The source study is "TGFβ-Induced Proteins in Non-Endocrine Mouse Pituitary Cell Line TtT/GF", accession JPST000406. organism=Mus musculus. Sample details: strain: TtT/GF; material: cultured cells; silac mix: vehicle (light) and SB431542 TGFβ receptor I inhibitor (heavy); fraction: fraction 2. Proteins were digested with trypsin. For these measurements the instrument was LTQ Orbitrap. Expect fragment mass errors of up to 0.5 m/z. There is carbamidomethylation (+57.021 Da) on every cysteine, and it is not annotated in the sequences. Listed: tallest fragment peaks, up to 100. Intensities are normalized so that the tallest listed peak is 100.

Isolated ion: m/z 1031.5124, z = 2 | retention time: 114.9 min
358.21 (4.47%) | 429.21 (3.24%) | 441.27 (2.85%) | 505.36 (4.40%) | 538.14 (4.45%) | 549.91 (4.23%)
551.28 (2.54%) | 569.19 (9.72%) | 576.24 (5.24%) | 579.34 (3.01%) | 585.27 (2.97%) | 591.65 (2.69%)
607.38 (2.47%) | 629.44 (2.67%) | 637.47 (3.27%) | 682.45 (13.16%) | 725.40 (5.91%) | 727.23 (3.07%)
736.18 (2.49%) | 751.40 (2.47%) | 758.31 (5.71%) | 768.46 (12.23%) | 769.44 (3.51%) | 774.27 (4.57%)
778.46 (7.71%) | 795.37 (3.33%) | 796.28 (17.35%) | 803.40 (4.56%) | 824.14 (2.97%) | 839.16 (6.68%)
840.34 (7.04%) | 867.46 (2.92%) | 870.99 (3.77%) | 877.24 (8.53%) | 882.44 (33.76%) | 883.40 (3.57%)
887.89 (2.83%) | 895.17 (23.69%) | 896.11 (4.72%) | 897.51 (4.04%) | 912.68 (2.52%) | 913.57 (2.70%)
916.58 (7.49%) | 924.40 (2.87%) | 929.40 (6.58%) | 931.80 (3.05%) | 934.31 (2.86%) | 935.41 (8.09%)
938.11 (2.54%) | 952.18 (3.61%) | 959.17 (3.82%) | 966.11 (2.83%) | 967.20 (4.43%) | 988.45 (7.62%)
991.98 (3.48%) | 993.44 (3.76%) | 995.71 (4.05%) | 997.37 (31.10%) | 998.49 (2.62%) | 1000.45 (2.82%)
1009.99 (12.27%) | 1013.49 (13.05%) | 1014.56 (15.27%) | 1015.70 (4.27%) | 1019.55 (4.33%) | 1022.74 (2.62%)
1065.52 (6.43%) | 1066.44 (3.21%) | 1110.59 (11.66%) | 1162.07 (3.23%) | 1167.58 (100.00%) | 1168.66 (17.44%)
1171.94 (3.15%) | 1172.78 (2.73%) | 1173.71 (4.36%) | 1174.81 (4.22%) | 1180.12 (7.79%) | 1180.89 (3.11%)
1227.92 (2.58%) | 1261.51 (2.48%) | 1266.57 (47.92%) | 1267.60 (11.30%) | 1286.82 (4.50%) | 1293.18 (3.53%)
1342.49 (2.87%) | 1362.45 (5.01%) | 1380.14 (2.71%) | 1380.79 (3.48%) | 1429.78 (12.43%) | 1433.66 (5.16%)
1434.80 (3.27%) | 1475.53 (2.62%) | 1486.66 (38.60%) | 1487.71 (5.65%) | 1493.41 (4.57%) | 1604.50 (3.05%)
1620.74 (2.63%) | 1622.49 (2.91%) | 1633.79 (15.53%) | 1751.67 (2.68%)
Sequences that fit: {"APMEFGYVGIDSILEQMR(+6)": "99%"}
Elemental formula: C85[13C]6H142N22O28S2
Error: +4.6 ppm
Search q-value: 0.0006
Interpreted peaks: 569.19 = y4 | 682.45 = y5 | 795.37 = y6 | 882.44 = y7 | 997.37 = y8 | 1110.59 = y9 | 1167.58 = y10 | 1266.57 = y11 | 1429.78 = y12 | 1486.66 = y13 | 1633.79 = y14 | 429.21 = b4 | 576.24 = b5 | 796.28 = b7 | 895.17 = b8 | 1065.52 = b10 | 1380.79 = b13 | 551.28 = y4-H2O | 877.24 = b8-H2O | 934.31 = b9-H2O | 768.46 = a7 | 867.46 = a8 | 883.40 = y7 iso1 | 896.11 = b8 iso1 | 998.49 = y8 iso1 | 1066.44 = b10 iso1 | 1168.66 = y10 iso1 | 1487.71 = y13 iso1